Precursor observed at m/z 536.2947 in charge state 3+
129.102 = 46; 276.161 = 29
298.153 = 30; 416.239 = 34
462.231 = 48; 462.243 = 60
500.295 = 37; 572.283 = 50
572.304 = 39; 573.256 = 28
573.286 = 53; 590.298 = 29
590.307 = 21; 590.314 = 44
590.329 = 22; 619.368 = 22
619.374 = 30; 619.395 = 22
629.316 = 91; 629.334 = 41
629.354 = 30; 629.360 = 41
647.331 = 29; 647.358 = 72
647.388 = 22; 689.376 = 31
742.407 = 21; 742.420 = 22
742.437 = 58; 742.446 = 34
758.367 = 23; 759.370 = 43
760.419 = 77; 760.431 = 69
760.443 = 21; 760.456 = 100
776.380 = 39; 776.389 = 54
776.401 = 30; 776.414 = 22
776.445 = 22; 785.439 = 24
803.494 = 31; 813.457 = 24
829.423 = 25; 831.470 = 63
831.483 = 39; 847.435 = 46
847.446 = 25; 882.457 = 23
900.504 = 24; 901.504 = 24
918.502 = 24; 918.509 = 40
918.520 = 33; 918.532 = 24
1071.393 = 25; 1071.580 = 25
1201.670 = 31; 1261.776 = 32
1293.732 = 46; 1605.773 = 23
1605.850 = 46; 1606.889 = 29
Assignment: EIRTFLASVQWKE
Est. probability: 0.99
Chemical formula: C74H115N19O21
Calculated mass: 1605.8515 Da
Precursor error: +6.7 ppm
Cleavages seen: 8 of 12
Protein match: Lysosomal alpha-mannosidase (MAN2B1, O00754)
Protein's organism: Homo sapiens
Observed mass: 1605.862 Da
Peak labels:
129.102 = 46 = none; 276.161 = 29 = y2
298.153 = 30 = none; 416.239 = 34 = b7 2+
462.231 = 48 = y3; 462.243 = 60 = none
500.295 = 37 = b4; 572.283 = 50 = y4-H2O
572.304 = 39 = none; 573.256 = 28 = y4-NH3
573.286 = 53 = none; 590.298 = 29 = y4
590.307 = 21 = none; 590.314 = 44 = none
590.329 = 22 = none; 619.368 = 22 = none
619.374 = 30 = none; 619.395 = 22 = none
629.316 = 91 = none; 629.334 = 41 = b5-H2O
629.354 = 30 = none; 629.360 = 41 = none
647.331 = 29 = none; 647.358 = 72 = b5
647.388 = 22 = none; 689.376 = 31 = y5
742.407 = 21 = none; 742.420 = 22 = b6-H2O
742.437 = 58 = none; 742.446 = 34 = none
758.367 = 23 = y6-H2O; 759.370 = 43 = y6-NH3
760.419 = 77 = none; 760.431 = 69 = b6
760.443 = 21 = none; 760.456 = 100 = none
776.380 = 39 = none; 776.389 = 54 = y6
776.401 = 30 = none; 776.414 = 22 = none
776.445 = 22 = none; 785.439 = 24 = none
803.494 = 31 = none; 813.457 = 24 = b7-H2O
829.423 = 25 = y7-H2O; 831.470 = 63 = b7
831.483 = 39 = none; 847.435 = 46 = y7
847.446 = 25 = none; 882.457 = 23 = none
900.504 = 24 = b8-H2O; 901.504 = 24 = b8-NH3
918.502 = 24 = b8; 918.509 = 40 = none
918.520 = 33 = none; 918.532 = 24 = none
1071.393 = 25 = none; 1071.580 = 25 = none
1201.670 = 31 = none; 1261.776 = 32 = none
1293.732 = 46 = none; 1605.773 = 23 = none
1605.850 = 46 = none; 1606.889 = 29 = none

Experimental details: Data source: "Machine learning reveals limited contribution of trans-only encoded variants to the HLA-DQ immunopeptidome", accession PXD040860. The sample is from Homo sapiens. Sample conditions: run type: fraction series; strain: IHW09075; material: HLA-homozygous B lymphoblastoid cells; medium: RPMI with 15% fetal bovine serum and sodium pyruvate; extract: HLA-DQ-bound peptides (SPVL3 antibody affinity eluate); fraction: RP-HPLC fraction 23. Note that the peptides were measured with no protease digestion. Instrument used: TripleTOF 5600.